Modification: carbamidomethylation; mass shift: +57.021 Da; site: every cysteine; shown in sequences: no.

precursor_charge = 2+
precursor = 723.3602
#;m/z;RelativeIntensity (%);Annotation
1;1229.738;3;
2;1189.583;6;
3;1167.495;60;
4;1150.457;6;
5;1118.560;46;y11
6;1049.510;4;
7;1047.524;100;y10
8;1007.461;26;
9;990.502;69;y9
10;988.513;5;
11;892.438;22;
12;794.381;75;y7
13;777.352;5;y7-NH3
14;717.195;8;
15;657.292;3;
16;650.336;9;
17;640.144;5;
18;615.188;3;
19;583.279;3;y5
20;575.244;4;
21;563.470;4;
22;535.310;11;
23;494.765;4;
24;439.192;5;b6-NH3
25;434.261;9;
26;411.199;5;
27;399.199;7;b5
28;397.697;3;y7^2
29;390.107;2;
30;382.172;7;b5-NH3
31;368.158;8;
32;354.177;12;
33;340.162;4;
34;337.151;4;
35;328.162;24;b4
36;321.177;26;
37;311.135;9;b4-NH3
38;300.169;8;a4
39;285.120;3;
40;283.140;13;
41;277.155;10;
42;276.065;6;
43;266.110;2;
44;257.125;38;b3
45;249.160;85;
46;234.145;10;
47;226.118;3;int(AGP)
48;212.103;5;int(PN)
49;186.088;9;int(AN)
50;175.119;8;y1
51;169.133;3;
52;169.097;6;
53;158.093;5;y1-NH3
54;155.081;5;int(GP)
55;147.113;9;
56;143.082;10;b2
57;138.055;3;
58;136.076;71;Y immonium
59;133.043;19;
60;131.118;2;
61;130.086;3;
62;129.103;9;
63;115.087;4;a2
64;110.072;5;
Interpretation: AANAAGPVPNSYGTR
Reliability: almost certain, 99%
Chemical formula: C61H96N20O21
Precursor mass error: -0.0 ppm
Intensity explained: 54%
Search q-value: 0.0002
Protein match: Chaperone protein DNAJ, putative (Tb10.61.1940, Q388D1)
Organism: Trypanosoma brucei
Order taken from the database: P7-V8, P9-N10, S11-T14

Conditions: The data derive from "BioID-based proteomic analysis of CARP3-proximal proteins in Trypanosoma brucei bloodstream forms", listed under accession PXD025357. Source species: Trypanosoma brucei. Conditions of this sample: material: cells; time: bloodstream form. Proteolysis was carried out with trypsin. The data come from Q Exactive. Note that fragments of known charge are reported as if singly charged.